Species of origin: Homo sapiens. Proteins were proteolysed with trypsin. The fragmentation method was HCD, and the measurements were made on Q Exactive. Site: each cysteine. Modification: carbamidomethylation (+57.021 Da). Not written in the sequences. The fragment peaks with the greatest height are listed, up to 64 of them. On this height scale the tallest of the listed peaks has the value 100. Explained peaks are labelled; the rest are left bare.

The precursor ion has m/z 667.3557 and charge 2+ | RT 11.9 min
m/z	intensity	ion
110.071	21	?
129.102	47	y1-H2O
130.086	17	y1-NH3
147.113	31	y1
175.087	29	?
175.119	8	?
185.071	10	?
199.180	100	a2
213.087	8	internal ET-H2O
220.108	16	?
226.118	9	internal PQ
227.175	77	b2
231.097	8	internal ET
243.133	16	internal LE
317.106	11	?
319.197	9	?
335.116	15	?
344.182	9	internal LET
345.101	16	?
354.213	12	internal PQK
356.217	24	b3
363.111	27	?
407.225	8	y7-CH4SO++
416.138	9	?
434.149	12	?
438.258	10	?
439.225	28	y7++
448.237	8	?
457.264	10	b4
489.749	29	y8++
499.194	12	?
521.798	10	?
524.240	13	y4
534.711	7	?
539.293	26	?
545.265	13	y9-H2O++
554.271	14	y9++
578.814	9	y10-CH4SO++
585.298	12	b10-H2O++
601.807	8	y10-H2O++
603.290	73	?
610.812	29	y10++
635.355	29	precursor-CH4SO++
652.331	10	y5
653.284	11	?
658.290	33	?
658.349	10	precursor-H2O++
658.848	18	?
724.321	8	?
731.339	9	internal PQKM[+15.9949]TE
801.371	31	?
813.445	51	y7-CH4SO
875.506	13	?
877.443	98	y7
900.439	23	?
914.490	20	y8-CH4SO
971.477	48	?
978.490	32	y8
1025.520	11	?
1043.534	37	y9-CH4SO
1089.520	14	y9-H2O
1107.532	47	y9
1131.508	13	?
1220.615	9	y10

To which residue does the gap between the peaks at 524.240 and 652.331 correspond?
Delta = 128.091; match: lysine (K) (residue mass 128.095).

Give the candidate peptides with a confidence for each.
ILETPQKM[+15.9949]TEK [0.99]

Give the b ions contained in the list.
b2, b3 and b4.

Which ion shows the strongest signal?
It is a2 at m/z 199.180: the first 2 residues (IL), charge 1+, minus CO.

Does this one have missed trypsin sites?
1, C-terminal to K7.

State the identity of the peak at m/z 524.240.
That peak, m/z 524.240, is y4: the last 4 residues (MTEK), charge 1+.